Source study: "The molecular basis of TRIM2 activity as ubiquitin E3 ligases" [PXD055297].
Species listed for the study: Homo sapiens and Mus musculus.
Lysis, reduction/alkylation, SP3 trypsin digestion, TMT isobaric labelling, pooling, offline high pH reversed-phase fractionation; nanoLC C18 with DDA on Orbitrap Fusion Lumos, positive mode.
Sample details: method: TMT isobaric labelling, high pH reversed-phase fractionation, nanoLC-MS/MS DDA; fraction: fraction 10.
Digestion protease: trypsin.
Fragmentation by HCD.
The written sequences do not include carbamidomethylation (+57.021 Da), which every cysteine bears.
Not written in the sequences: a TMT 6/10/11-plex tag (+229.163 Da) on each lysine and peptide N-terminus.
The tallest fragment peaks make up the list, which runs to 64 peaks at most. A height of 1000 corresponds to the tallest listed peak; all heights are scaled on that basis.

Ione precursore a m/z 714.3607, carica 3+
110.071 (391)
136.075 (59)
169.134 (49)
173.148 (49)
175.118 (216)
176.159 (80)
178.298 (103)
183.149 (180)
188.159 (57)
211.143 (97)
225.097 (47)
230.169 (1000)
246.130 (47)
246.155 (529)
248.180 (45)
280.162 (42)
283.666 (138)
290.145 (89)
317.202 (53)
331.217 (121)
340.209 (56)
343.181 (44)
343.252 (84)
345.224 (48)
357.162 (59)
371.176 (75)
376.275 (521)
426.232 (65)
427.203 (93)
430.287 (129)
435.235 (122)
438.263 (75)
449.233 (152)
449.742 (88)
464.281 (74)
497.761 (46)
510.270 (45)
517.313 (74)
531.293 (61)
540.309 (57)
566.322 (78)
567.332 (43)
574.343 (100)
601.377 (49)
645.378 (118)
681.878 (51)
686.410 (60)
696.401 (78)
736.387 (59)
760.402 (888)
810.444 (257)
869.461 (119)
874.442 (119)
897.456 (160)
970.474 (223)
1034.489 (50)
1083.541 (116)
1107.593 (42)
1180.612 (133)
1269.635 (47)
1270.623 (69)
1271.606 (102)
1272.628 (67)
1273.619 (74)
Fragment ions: 175.118 = y1 | 246.155 = y2 | 531.293 = y5 | 874.442 = y8 | 1034.489 = y9 | 331.217 = b1 | 430.287 = b2 | 517.313 = b3 | 574.343 = b4 | 645.378 = b5 | 760.402 = b6 | 897.456 = b7 | 449.233 = b7++ | 497.761 = b8++ | 1107.593 = b9 | 810.444 = y8-CH4SO | 970.474 = y9-CH4SO | 1180.612 = y11-CH4SO | 869.461 = a7 | 371.176 = int. PIC | 110.071 = imm(H) | 230.169 = cleaved tag
Putative peptide: TVSGADHPICPVM[Oxidation]LGDAR
Reliability: very likely
Modified residues: oxidation on M13 | Chemical formula: C87[13C]4H150N25[15N]O29S2 | Precursor error: -0.2 ppm | Explained intensity: 59% | Bond coverage: 13 of 17 | Protein: 2-amino-3-ketobutyrate coenzyme A ligase, mitochondrial (Gcat, O88986) | Residues: 337-354 | Taxon: Mus musculus | Neutral mass: 2140.060 Da | Peptide ends: one end was not made by the enzyme | Order taken from the database: P11-M13, L14-D16